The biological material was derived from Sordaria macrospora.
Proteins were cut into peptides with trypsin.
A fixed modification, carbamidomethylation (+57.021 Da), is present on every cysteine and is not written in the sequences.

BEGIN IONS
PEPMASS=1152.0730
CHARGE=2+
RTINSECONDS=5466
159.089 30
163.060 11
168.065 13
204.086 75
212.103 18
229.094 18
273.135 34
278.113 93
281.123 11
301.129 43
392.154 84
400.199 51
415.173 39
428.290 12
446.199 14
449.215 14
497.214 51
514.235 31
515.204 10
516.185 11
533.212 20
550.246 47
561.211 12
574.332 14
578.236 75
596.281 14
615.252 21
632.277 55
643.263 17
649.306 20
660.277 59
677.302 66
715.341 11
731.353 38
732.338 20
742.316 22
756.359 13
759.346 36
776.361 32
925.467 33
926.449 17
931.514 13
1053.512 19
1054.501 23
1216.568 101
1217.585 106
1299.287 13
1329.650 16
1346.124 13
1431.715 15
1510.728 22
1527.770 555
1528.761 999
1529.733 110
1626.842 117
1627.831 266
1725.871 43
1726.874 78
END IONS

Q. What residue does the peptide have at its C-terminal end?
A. R, arginine.

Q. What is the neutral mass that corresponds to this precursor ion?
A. 2302.131 Da, calculated as (m/z − 1.00728) × 2.

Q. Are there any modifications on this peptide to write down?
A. Modifications to report: none.

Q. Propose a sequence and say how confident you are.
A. YNNWVVPTIYQGMYNAITR (very high, 99%)

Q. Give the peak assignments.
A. 1528.761 (y13+i); 1527.770 (y13); 1626.842 (y14); 1216.568 (y10); 278.113 (b2); 392.154 (b3); 1726.874 (y15+i); 578.236 (b4); 677.302 (b5); 660.277 (b5-NH3); 400.199 (int NWV); 1725.871 (y15); 415.173 (int NNW); 759.346 (b6-NH3); 925.467 (y8); 776.361 (b6); 159.089 (Imm-W); 1510.728 (y13-NH3); 649.306 (a5); 1053.512 (y9); 1329.650 (y11); 574.332 (y5); 561.211 (b4-NH3)